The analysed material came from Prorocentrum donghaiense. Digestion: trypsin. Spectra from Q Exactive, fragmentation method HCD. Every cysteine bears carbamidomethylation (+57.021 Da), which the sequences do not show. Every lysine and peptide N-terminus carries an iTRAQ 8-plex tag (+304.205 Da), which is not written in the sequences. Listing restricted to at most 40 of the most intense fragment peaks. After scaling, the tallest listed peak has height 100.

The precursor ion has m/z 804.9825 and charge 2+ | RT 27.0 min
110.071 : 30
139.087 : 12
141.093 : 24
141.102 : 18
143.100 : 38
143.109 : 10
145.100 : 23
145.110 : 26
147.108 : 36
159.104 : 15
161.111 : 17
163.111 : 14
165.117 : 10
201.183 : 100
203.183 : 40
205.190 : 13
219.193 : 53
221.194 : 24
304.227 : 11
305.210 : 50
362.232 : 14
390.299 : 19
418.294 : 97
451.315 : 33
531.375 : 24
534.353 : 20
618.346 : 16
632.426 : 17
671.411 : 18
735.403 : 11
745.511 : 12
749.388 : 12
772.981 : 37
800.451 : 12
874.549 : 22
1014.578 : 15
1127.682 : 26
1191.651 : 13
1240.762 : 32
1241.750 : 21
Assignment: IITLEHM[+15.9949]K
Confidence: near certain, 99%
Competing matches: none
Modified residues: oxidation on M7; Mass error: -1.6 ppm; Explained intensity: 42%; Bonds covered: 6 of 7; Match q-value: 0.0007; Residues the ladder does not order: H6-M7
Marked peaks: 451.315 -> y1 +K, 735.403 -> y3 +HM[+15.9949], 1191.651 -> y7, 418.294 -> b1 +I, 531.375 -> b2 +I, 632.426 -> b3 +T, 745.511 -> b4 +L, 874.549 -> b5 +E, 534.353 -> y2-CH4SO, 671.411 -> y3-CH4SO, 800.451 -> y4-CH4SO, 1014.578 -> y6-CH4SO, 390.299 -> a1, 772.981 -> parent-CH4SO(2+), 110.071 -> H immonium, 305.210 -> intact tag